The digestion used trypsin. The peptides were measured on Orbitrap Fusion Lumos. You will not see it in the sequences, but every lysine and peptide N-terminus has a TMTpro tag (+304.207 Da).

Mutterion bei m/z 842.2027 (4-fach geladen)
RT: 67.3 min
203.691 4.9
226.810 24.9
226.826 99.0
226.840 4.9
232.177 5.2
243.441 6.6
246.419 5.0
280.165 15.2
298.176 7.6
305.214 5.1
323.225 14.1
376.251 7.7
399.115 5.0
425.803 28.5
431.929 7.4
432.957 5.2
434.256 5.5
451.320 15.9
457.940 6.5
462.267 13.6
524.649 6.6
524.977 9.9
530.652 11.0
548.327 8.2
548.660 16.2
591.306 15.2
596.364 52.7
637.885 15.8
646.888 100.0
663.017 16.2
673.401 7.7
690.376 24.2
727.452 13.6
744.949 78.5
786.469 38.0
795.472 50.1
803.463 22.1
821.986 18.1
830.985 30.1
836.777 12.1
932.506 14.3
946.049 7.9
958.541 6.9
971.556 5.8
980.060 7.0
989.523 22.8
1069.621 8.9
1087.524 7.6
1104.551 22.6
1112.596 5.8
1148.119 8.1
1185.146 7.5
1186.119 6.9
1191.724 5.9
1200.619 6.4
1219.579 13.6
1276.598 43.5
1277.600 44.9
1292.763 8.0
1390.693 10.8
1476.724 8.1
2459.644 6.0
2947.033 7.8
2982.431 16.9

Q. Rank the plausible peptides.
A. KLPEDTPVTAQTSIGDN[+0.9840]GEIVESTVR (prob. 99%)

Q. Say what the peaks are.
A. 280.165 -> int TPV-H2O | 298.176 -> int TPV | 305.214 -> cleaved tag | 425.803 -> b2++ | 462.267 -> y4 | 591.306 -> y5 | 596.364 -> b5++ | 637.885 -> b6-H2O++ | 646.888 -> b6++ | 690.376 -> y6 | 744.949 -> b8++ | 786.469 -> b9-H2O++ | 795.472 -> b9++ | 803.463 -> y7 | 821.986 -> b10-H2O++ | 830.985 -> b10++ | 932.506 -> y8 | 980.060 -> b13-H2O++ | 989.523 -> y9 | 1087.524 -> y10-NH3 | 1104.551 -> y10 | 1191.724 -> b5 | 1219.579 -> y11 | 1276.598 -> y12 | 1277.600 -> y12 isotope | 1292.763 -> b6 | 1476.724 -> y14

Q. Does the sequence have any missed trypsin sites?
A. 1, C-terminal to K1.

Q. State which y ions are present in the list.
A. y4, y5, y6, y7, y8, y9, y10, y11, y12 and y14.